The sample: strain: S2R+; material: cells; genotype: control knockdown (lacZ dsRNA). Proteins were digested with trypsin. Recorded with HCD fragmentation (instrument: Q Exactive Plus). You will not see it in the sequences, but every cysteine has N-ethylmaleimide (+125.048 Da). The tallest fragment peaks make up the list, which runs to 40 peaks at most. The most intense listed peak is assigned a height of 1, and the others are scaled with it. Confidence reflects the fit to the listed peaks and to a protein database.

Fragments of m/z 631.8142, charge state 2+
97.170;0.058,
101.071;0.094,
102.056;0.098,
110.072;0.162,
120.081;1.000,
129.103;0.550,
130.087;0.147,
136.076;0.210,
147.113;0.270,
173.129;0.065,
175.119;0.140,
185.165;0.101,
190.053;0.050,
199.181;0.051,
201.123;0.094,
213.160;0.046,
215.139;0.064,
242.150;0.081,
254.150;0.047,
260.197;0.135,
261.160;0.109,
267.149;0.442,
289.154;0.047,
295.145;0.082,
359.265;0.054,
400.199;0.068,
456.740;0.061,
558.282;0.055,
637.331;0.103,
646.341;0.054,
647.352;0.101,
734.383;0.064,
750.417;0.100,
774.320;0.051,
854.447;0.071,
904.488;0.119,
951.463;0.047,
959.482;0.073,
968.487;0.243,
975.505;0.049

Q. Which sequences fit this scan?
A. FFNNM(ox)AYVIK, probability 99%

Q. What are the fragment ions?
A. 147.113 = y1+; 260.197 = y2+; 359.265 = y3+; 854.447 = y7+; 968.487 = y8+; 558.282 = y9++; 295.145 = b2+; 129.103 = y1-H2O+; 130.087 = y1-NH3+; 904.488 = y8-CH4SO+; 951.463 = y8-NH3+; 267.149 = a2+; 185.165 = internal-VI-CO; 213.160 = internal-VI; 120.081 = imm(F); 136.076 = imm(Y)